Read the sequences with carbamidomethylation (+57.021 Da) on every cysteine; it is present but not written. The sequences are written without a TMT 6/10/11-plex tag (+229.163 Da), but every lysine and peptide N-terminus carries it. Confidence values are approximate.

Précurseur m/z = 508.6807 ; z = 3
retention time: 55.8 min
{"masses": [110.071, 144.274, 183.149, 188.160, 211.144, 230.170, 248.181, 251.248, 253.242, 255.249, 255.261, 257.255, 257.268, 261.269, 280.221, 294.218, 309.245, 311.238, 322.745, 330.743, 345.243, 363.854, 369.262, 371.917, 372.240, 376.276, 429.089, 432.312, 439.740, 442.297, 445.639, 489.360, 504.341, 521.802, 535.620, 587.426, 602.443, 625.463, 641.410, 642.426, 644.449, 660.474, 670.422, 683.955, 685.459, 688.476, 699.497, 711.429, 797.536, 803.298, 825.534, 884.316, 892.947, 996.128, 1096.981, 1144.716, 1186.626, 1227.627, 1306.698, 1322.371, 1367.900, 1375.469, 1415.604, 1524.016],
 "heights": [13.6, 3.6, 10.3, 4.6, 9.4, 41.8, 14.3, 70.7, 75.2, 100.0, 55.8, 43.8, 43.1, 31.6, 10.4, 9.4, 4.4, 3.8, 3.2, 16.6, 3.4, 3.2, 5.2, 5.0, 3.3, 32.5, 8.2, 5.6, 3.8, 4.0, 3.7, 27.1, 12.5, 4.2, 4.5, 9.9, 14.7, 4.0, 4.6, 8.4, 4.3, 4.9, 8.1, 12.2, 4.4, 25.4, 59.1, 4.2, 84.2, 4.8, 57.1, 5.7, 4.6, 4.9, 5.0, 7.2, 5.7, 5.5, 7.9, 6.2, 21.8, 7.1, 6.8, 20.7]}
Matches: {"KTHPLLK": "98%"}
Mods: only the fixed ones; Molecular formula: C63[13C]12H129N14[15N]3O15; Theoretical neutral mass: 1523.0168 Da; Error: +2.3 ppm; Share of listed intensity explained: 36%; Backbone bonds with an ion: 6 of 6; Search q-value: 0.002; Neutral mass: 1523.020 Da; Stretches of unproven order: none
Peak identities: 110.07 imm. H, 230.17 intact tag, 294.22 b1 2+, 376.28 y1, 489.36 y2, 587.43 b1, 602.44 y3, 660.47 a2, 688.48 b2, 699.50 y4, 797.54 a3, 825.53 b3, 1524.02 precursor

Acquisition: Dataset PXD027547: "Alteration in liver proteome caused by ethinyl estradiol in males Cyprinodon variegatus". The sample material stems from Cyprinodon variegatus. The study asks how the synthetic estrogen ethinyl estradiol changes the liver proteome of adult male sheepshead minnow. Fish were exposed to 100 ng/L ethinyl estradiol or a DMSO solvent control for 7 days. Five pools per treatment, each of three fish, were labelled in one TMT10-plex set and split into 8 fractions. Sample conditions: run type: fraction series; material: liver; sex: male; TMT mix: 5 ethinyl estradiol 100 ng/L pools and 5 solvent control (DMSO) pools; time: 7 days exposure. The proteins underwent trypsin digestion. The peptides were measured on LTQ Orbitrap Elite.